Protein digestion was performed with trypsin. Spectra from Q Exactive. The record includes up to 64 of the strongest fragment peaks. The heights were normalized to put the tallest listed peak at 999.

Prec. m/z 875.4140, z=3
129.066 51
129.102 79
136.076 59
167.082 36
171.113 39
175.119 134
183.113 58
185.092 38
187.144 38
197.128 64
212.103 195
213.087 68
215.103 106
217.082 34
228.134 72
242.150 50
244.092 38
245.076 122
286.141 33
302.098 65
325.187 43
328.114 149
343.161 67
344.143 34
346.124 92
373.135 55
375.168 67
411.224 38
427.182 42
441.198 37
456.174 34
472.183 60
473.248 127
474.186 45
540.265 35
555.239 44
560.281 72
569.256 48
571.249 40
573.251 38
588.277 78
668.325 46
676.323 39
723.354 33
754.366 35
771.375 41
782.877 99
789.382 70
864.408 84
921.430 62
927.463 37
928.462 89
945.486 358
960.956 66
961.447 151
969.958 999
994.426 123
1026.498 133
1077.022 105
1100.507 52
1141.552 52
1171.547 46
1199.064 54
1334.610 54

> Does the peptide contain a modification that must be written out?
No modifications to list.

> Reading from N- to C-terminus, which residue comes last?
Arginine, written R.

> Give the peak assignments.
| m/z | ion |
|---|---|
| 129.066 | b2 |
| 136.076 | immonium Y |
| 171.113 | internal AV |
| 175.119 | y1 |
| 212.103 | internal PN |
| 215.103 | internal VD |
| 217.082 | internal DE-CO |
| 228.134 | b3 |
| 244.092 | internal AGD |
| 245.076 | internal DE |
| 286.141 | internal AVD |
| 325.187 | internal LPN |
| 328.114 | internal DET-H2O |
| 343.161 | b4 |
| 344.143 | internal VDE |
| 346.124 | internal DET |
| 375.168 | internal PNY |
| 473.248 | y9^2 |
| 555.239 | b6-H2O |
| 573.251 | b6 |
| 588.277 | internal PNYGGV |
| 668.325 | b7-H2O |
| 676.323 | y13^2 |
| 754.366 | y15^2 |
| 782.877 | y16^2 |
| 864.408 | y17^2 |
| 921.430 | y18^2 |
| 928.462 | y9-NH3 |
| 945.486 | y9 |
| 960.956 | y19-H2O^2 |
| 961.447 | y19-NH3^2 |
| 969.958 | y19^2 |
| 1026.498 | y20^2 |
| 1077.022 | y21^2 |
| 1141.552 | y22^2 |
| 1171.547 | y12-NH3 |
| 1199.064 | y23^2 |
| 1334.610 | y13-NH3 |

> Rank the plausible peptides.
GAVDETLPNYGGVYAGDGSNAGVRER 0.99

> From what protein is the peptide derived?
Pyruvate decarboxylase (AA0117_g951, A0A4Q4NXV5, Alternaria alternata), residues 259 to 284 (other genes whose proteins hold it: 1).

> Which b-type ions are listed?
b2, b3, b4 and b6.